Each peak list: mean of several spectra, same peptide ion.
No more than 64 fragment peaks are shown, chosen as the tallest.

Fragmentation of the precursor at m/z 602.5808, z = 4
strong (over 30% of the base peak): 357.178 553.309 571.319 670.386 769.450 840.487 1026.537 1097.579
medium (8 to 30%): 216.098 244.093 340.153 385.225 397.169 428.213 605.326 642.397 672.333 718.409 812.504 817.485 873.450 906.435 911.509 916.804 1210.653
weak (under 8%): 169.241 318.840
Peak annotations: 340.153 -> b3-NH3+, 385.225 -> b7++, 397.169 -> internal GMAH, 553.309 -> b5-H2O+, 571.319 -> b5+, 642.397 -> a6+, 670.386 -> b6+, 769.450 -> b7+, 812.504 -> a8+, 840.487 -> b8+, 911.509 -> y9+, 1026.537 -> y10+, 1097.579 -> y11+, 1210.653 -> y12+
Match: RAEITVVAIN[Deamidated]ELADAAGMAHLLK - 0.90
Elemental formula: C105H179N29O33S | Bonds covered: 8 of 22 | Taxon: Escherichia coli | Residues whose order the peaks leave open: R1-T5, I9-E11, A15-K23

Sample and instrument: Sampled organism(s): Escherichia coli. Which fragmentation method? HCD.